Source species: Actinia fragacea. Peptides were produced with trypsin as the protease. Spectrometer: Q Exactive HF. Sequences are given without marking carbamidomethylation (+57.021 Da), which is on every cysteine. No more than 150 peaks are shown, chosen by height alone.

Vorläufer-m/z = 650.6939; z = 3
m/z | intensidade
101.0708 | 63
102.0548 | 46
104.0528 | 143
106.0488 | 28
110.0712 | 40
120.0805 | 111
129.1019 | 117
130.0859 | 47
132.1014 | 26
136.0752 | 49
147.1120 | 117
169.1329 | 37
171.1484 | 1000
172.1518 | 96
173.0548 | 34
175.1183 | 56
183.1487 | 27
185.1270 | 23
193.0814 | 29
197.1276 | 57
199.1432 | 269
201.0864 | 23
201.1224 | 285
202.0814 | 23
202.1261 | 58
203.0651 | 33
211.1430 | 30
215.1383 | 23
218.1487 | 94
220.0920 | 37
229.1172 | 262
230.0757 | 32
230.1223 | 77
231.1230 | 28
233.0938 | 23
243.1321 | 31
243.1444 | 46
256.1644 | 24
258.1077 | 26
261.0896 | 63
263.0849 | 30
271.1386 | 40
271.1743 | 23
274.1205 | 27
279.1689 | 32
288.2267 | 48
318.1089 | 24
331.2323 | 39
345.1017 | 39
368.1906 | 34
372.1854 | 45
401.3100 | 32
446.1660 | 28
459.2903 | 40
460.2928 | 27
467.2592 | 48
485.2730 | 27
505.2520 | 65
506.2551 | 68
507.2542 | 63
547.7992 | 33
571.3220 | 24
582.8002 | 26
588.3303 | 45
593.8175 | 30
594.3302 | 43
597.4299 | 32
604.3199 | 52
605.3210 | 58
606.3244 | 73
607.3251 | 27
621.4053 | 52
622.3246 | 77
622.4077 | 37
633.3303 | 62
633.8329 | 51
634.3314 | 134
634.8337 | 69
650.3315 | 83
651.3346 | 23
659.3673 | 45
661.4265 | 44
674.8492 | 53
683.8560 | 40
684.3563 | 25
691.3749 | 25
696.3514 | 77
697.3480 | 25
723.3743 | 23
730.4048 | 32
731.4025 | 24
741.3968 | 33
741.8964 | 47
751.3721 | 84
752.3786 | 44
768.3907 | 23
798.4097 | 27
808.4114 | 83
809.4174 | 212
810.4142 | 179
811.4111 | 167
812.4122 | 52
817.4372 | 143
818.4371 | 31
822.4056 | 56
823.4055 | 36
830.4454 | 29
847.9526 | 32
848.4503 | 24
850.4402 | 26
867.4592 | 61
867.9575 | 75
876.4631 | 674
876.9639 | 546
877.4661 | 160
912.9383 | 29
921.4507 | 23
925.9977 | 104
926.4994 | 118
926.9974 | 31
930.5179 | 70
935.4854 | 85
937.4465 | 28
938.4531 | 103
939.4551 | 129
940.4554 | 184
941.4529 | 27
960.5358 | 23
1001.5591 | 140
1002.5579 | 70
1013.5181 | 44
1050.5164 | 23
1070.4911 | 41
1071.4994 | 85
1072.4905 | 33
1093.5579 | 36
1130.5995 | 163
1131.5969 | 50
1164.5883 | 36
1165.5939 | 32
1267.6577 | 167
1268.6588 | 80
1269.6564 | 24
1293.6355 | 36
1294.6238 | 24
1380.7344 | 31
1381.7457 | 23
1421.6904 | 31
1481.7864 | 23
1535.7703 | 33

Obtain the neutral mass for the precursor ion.
The value is 1949.060 Da, the product of (m/z − 1.00728) and 3.

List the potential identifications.
VVGGGVTLHEALSAAEQLAK [99%]

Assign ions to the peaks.
Q immonium at 101.07 | E immonium at 102.05 | H immonium at 110.07 | y1-18 at 129.10 | y1-17 at 130.09 | y1 at 147.11 | a2 at 171.15 | a2 isotope at 172.15 | int AL at 185.13 | int TL-18 at 197.13 | b2 at 199.14 | int EA at 201.09 | y2-17 at 201.12 | y2-17 isotope at 202.13 | int TL at 215.14 | y2 at 218.15 | b3 at 256.16 | int EQ at 258.11 | int VGGG at 271.14 | y3 at 331.23 | y4 at 459.29 | y5 at 588.33 | y12^2+ at 634.33 | y12^2+ isotope at 634.83 | y6 at 659.37 | y7 at 730.40 | y7 isotope at 731.40 | y14^2+ at 741.40 | y14^2+ isotope at 741.90 | y8 at 817.44 | y8 isotope at 818.44 | y17^2+ at 847.95 | y17^2+ isotope at 848.45 | y18-18^2+ at 867.46 | y18-17^2+ at 867.96 | y18^2+ at 876.46 | y18^2+ isotope at 876.96 | y18^2+ 2nd isotope at 877.47 | y19^2+ at 926.00 | y19^2+ isotope at 926.50 | y19^2+ 2nd isotope at 927.00 | y9 at 930.52 | y10 at 1001.56 | y10 isotope at 1002.56 | y11 at 1130.60 | y11 isotope at 1131.60 | y12 at 1267.66 | y12 isotope at 1268.66 | y12 2nd isotope at 1269.66 | y13 at 1380.73 | y13 isotope at 1381.75 | y14 at 1481.79

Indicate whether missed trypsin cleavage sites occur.
Missed sites: 0.

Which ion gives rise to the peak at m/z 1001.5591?
The signal at m/z 1001.5591 is annotated y10: the last 10 residues (ALSAAEQLAK), charge 1+.

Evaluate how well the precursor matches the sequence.
m/z calculated: 650.6933. Resulting error: +0.9 ppm.